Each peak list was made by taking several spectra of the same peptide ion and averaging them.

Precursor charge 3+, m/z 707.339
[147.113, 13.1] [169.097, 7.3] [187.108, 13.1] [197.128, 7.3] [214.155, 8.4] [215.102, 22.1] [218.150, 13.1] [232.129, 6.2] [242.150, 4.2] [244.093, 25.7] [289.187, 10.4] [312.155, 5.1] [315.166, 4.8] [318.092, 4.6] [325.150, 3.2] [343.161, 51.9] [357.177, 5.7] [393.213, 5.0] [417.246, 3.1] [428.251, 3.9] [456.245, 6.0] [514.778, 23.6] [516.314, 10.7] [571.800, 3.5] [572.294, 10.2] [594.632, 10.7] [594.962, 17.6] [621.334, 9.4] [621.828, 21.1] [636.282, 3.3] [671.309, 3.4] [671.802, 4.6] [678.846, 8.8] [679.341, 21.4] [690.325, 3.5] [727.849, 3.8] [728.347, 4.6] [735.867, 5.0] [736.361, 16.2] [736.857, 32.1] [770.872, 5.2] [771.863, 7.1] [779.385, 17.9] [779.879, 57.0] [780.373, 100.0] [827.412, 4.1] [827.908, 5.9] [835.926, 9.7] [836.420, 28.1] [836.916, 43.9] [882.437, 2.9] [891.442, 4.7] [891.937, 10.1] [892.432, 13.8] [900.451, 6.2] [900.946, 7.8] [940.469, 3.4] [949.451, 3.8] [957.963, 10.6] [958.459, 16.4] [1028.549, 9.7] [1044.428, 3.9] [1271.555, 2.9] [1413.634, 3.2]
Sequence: VDQLSNDVNAM(ox)RS(carb)DVQAAK
Confidence: 90%
Modifications: oxidation on M11 and carbamylation on S13
Molecular formula: C84H142N28O34S
Calculated mass: 2118.9964 Da
Intensity explained: 21%
Bond coverage: 8 of 18
From protein: Major outer membrane lipoprotein Lpp (lpp, P69776)
Residues: 41-59
Identified fragments:
[147.113, 13.1](y1) [169.097, 7.3](?) [187.108, 13.1](a2) [197.128, 7.3](?) [214.155, 8.4](?) [215.102, 22.1](b2) [218.150, 13.1](y2) [232.129, 6.2](?) [242.150, 4.2](?) [244.093, 25.7](?) [289.187, 10.4](y3) [312.155, 5.1](?) [315.166, 4.8](a3) [318.092, 4.6](?) [325.150, 3.2](b3-H2O) [343.161, 51.9](b3) [357.177, 5.7](int DQL) [393.213, 5.0](?) [417.246, 3.1](y4) [428.251, 3.9](a4) [456.245, 6.0](b4) [514.778, 23.6](?) [516.314, 10.7](y5) [571.800, 3.5](?) [572.294, 10.2](?) [594.632, 10.7](?) [594.962, 17.6](?) [621.334, 9.4](?) [621.828, 21.1](?) [636.282, 3.3](?) [671.309, 3.4](b12-H2O++) [671.802, 4.6](b12-NH3++) [678.846, 8.8](?) [679.341, 21.4](?) [690.325, 3.5](?) [727.849, 3.8](?) [728.347, 4.6](?) [735.867, 5.0](?) [736.361, 16.2](?) [736.857, 32.1](?) [770.872, 5.2](?) [771.863, 7.1](?) [779.385, 17.9](?) [779.879, 57.0](?) [780.373, 100.0](?) [827.412, 4.1](?) [827.908, 5.9](?) [835.926, 9.7](?) [836.420, 28.1](?) [836.916, 43.9](?) [882.437, 2.9](?) [891.442, 4.7](?) [891.937, 10.1](?) [892.432, 13.8](?) [900.451, 6.2](y8-NH3) [900.946, 7.8](?) [940.469, 3.4](?) [949.451, 3.8](?) [957.963, 10.6](?) [958.459, 16.4](?) [1028.549, 9.7](?) [1044.428, 3.9](?) [1271.555, 2.9](?) [1413.634, 3.2](?)

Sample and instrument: Organism(s): Escherichia coli. Fragmentation | HCD.